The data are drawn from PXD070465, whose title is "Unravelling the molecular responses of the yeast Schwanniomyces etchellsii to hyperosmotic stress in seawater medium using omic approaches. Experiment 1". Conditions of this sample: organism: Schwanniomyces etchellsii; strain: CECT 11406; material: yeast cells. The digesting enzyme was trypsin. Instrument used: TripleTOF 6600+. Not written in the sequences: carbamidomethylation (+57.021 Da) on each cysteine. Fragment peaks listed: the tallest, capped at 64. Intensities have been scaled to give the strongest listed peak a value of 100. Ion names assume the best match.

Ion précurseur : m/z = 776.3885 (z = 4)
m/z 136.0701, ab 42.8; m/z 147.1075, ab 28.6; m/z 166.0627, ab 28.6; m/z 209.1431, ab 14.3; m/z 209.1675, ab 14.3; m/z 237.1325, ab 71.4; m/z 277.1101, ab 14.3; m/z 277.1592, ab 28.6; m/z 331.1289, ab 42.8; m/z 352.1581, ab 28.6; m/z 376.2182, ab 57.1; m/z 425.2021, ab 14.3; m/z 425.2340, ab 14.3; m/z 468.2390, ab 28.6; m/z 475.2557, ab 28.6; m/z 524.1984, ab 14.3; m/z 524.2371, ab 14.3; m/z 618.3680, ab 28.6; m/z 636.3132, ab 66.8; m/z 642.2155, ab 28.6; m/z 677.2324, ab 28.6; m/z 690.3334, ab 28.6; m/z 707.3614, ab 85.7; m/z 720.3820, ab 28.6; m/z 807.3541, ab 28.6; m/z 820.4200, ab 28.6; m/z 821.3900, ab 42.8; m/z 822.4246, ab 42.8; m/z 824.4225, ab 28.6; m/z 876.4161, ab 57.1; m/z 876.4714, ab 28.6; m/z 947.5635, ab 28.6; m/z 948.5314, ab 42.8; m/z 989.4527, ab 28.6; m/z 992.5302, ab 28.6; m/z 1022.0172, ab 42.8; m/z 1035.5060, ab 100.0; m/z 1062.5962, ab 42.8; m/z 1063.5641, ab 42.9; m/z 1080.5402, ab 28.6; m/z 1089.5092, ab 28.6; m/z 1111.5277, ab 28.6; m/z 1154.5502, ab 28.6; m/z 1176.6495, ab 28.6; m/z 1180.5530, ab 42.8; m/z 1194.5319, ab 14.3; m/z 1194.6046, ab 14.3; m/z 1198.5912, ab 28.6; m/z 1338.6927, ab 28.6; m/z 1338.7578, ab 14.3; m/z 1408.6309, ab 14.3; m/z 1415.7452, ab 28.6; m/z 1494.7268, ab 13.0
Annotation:
- y5, 636.3132
- y6, 707.3614
- y7, 820.4200
- y9, 1035.5060
- b2, 237.1325
- b3, 352.1581
- b21²⁺, 1198.5912
- y6-NH3, 690.3334
- a2, 209.1431
Proposed sequence: VHDPYKASYGVEDFKFAISQLAQTTMR (0.60)
Observed mass: 3101.525 Da